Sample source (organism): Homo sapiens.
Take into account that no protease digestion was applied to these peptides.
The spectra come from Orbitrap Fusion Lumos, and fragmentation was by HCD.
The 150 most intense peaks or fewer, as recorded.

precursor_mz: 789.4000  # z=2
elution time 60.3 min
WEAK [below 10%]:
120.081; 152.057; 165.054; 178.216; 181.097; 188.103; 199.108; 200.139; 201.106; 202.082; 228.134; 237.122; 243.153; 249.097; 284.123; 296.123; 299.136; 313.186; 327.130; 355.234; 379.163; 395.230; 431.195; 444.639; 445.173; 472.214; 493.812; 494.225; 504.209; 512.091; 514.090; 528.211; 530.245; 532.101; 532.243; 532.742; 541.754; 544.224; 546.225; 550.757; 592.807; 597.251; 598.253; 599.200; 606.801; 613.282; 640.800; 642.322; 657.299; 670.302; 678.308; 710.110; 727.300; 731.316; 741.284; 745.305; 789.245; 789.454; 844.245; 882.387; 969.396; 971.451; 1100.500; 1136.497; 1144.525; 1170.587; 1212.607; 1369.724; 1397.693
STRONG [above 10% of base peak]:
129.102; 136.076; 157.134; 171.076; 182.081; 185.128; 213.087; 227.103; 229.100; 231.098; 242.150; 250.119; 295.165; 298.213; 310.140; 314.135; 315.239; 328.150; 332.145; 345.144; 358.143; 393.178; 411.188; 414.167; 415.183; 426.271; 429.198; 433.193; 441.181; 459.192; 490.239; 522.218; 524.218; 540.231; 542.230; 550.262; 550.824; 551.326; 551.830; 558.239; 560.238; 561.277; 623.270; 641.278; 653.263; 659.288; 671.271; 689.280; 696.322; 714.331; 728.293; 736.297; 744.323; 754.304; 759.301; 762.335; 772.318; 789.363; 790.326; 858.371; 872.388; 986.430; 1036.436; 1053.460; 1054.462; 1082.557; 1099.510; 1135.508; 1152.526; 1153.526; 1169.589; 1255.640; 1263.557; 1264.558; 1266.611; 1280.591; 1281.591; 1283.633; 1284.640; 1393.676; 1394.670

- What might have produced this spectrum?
  AILQVGNRDDSNLY
Confidence in the match: near certain, 99%

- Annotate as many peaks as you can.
  Imm-Y = 136.076 | a_2 = 157.134 | y_1 = 182.081 | b_2 = 185.128 | y_2 = 295.165 | b_3 = 298.213 | int ILQ = 355.234 | b_4 = 426.271 | y_7-NH3^2+ = 433.193 | y_11^2+ = 640.800 | b_12^2+ = 642.322 | y_7 = 882.387 | y_9-NH3 = 1036.436 | y_9 = 1053.460 | y_9 isotope = 1054.462 | b_10 = 1082.557 | y_10-NH3 = 1135.508 | y_10 = 1152.526 | y_10 isotope = 1153.526 | b_11 = 1169.589 | b_11 isotope = 1170.587 | a_12 = 1255.640 | y_11-NH3 = 1263.557 | y_11-NH3 isotope = 1264.558 | b_12-NH3 = 1266.611 | y_11 = 1280.591 | y_11 isotope = 1281.591 | b_12 = 1283.633 | b_12 isotope = 1284.640 | y_12 = 1393.676 | y_12 isotope = 1394.670

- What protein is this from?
  C-1-tetrahydrofolate synthase, cytoplasmic (MTHFD1, P11586), residues 39 to 52.

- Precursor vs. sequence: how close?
  Error in ppm: +0.6 (calculated m/z 789.3995).

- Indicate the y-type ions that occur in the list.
  y1, y2, y7, y9, y10, y11 and y12.

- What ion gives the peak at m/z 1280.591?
  m/z 1280.591 = y_11; the last 11 residues (QVGNRDDSNLY), charge 1+.